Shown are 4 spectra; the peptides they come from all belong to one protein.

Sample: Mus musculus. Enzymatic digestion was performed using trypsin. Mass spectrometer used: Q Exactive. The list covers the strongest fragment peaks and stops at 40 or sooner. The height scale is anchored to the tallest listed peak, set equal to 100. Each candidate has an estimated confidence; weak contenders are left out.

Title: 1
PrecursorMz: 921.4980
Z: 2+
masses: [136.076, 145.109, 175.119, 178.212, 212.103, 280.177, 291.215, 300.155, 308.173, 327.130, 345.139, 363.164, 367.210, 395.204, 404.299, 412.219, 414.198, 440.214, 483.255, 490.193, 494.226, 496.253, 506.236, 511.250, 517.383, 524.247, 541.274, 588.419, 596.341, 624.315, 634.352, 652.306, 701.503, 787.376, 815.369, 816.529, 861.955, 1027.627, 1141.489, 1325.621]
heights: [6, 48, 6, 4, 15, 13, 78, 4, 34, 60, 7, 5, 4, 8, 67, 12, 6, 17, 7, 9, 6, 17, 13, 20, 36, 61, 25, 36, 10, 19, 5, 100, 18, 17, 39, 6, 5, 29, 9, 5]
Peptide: [iTRAQ4plex]-YSEQYPNDIALLK[iTRAQ4plex] (99%)
Fragment annotation: 652.306 [b4] | 291.215 [y1] | 404.299 [y2] | 524.247 [b3] | 327.130 [PND internal] | 145.109 [intact tag] | 815.369 [b5] | 588.419 [y4] | 517.383 [y3] | 308.173 [b1] | 1027.627 [y8] | 511.250 [PNDIA internal] | 624.315 [a4] | 701.503 [y5] | 496.253 [a3] | 440.214 [PNDI internal] | 787.376 [a5] | 212.103 [PN internal] | 280.177 [a1] | 506.236 [b3-H2O] | 490.193 [YPND internal] | 1141.489 [b8] | 395.204 [b2] | 345.139 [SEQ internal] | 414.198 [NDIA internal] | 816.529 [y6] | 136.076 [Imm-Y] | 1325.621 [b10] | 300.155 [DIA internal] | 367.210 [a2]

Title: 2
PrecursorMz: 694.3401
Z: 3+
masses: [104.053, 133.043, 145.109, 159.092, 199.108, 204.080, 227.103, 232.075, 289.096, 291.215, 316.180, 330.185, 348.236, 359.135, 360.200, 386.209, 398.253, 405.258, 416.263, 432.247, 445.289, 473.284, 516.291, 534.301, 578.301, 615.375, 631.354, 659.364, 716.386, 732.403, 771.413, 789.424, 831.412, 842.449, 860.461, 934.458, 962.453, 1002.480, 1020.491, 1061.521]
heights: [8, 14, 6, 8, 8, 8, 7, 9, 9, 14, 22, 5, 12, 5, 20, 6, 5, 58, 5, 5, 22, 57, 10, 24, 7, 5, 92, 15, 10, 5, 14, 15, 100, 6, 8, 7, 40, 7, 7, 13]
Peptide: [iTRAQ4plex]-TNIWGDMVC[Carbamidomethyl]AGTPEGGK[iTRAQ4plex] (99%)
Fragment annotation: 831.412 [b6] | 631.354 [y5] | 405.258 [y3] | 473.284 [b3] | 962.453 [b7] | 534.301 [y4] | 316.180 [y5++] | 445.289 [a3] | 360.200 [b2] | 659.364 [b4] | 789.424 [y7] | 133.043 [Imm-C(cam)] | 771.413 [y7-H2O] | 291.215 [y1] | 1061.521 [b8] | 348.236 [y2] | 516.291 [y4-H2O] | 716.386 [b5] | 289.096 [C[Carbamidomethyl]AG internal] | 232.075 [C[Carbamidomethyl]A internal] | 199.108 [TP internal] | 104.053 [Imm-M] | 860.461 [y8] | 204.080 [C[Carbamidomethyl]A-CO internal] | 159.092 [Imm-W] | 1020.491 [y9] | 934.458 [a7] | 1002.480 [y9-H2O] | 227.103 [PE internal] | 145.109 [intact tag] | 386.209 [y7-H2O++] | 842.449 [y8-H2O] | 732.403 [y6] | 359.135 [WGD internal]

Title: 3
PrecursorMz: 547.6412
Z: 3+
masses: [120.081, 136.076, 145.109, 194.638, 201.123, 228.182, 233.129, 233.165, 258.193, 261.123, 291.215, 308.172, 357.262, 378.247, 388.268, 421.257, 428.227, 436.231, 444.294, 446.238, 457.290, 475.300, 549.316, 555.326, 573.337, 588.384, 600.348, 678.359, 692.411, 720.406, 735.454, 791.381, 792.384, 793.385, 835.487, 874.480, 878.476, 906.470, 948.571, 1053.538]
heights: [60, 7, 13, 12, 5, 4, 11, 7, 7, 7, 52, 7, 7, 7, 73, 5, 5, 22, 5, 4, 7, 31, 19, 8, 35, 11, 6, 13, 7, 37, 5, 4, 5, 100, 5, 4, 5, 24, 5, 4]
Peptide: [iTRAQ4plex]-YQIEDIFLSPK[iTRAQ4plex] (99%)
Fragment annotation: 793.385 [b5] | 388.268 [y2] | 120.081 [Imm-F] | 291.215 [y1] | 475.300 [y3] | 906.470 [b6] | 436.231 [b2] | 549.316 [b3] | 145.109 [intact tag] | 678.359 [b4] | 194.638 [y2++] | 588.384 [y4] | 308.172 [b1] | 136.076 [Imm-Y] | 457.290 [y3-H2O] | 878.476 [a6] | 735.454 [y5] | 201.123 [LS internal] | 1053.538 [b7]

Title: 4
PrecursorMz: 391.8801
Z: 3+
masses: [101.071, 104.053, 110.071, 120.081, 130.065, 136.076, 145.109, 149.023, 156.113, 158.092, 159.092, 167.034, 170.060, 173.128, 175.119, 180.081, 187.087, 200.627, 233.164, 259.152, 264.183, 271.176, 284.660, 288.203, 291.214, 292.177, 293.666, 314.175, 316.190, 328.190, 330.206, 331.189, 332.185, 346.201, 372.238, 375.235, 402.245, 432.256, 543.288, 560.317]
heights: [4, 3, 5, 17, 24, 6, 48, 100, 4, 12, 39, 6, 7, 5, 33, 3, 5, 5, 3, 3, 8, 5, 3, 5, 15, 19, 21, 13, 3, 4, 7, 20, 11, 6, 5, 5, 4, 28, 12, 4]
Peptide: [iTRAQ4plex]-WPWQGSLR (99%)
Fragment annotation: 145.109 [intact tag] | 159.092 [Imm-W] | 175.119 [y1] | 432.256 [y4] | 331.189 [b1] | 158.092 [y1-NH3] | 543.288 [y5-NH3] | 288.203 [y2] | 271.176 [y2-NH3] | 375.235 [y3] | 101.071 [Imm-Q] | 560.317 [y5]

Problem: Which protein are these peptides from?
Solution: Testisin (Prss21, Q9JHJ7).

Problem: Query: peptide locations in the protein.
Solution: WPWQGSLR (66-73), YQIEDIFLSPK (129-139), YSEQYPNDIALLK (140-152), TNIWGDMVCAGTPEGGK (225-241).

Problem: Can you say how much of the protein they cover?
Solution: In residues: 49 of 324, or 15%.